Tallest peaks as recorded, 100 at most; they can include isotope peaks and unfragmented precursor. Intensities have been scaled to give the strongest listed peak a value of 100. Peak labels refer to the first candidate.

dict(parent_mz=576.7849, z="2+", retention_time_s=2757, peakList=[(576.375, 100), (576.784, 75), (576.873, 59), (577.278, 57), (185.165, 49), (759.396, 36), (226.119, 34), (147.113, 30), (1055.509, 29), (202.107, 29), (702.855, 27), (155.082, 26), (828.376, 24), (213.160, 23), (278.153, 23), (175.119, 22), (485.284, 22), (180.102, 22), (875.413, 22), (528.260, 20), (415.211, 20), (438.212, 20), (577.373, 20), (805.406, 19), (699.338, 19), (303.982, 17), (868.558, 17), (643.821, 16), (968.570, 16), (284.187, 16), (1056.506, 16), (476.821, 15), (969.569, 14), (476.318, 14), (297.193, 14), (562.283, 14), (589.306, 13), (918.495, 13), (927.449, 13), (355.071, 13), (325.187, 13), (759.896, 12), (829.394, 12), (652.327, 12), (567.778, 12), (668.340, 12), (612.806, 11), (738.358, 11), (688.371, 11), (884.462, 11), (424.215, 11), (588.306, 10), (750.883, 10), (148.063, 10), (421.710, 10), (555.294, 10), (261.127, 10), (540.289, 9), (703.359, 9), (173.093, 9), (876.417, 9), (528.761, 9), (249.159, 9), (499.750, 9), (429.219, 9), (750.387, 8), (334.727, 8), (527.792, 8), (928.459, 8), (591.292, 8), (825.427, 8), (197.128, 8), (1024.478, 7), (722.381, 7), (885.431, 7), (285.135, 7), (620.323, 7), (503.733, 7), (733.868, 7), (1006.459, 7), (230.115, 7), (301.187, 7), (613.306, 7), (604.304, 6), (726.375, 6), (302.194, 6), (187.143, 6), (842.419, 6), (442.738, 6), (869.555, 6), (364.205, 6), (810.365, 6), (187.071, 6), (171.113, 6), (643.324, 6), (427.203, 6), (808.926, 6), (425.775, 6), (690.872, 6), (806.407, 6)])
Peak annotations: 147.113 [y1] | 278.153 [y2] | 415.211 [y3] | 562.283 [y4] | 699.338 [y5] | 828.376 [y6] | 927.449 [y7] | 499.750 [y8²⁺] | 1055.509 [y9] | 528.260 [y9²⁺] | 155.082 [b2] | 226.119 [b3] | 325.187 [b4] | 591.292 [b6] | 738.358 [b7] | 875.413 [b8] | 438.212 [b8²⁺] | 1006.459 [b9] | 503.733 [b9²⁺] | 261.127 [y2-NH3] | 810.365 [y6-H2O] | 297.193 [a4] | 567.778 [p-H2O²⁺] | 576.784 [p²⁺] | 528.761 [y9²⁺ isotope] | 876.417 [b8 isotope] | 928.459 [y7 isotope] | 1056.506 [y9 isotope]
Rank 1: PGAVEHFHMK
Probability: 0.99
Chemical formula: C52H77N15O13S
Precursor error: +0.6 ppm
Matched intensity: 33%
Backbone bonds with an ion: 9 of 9
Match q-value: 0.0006
Protein match: B-cell receptor-associated protein (BCAP31, Q5E9F1)
Position in protein: 86-95
Taxon: Bos taurus
Measured neutral mass: 1151.555 Da
Specificity: one end was not made by the enzyme
Order not shown by the fragments: none

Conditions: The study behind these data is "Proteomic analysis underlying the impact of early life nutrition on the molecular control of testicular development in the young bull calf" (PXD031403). Biological source: Bos taurus. Sample details: material: testes parenchyma. Protease for the digest: trypsin. Run on Q Exactive, fragmented with HCD.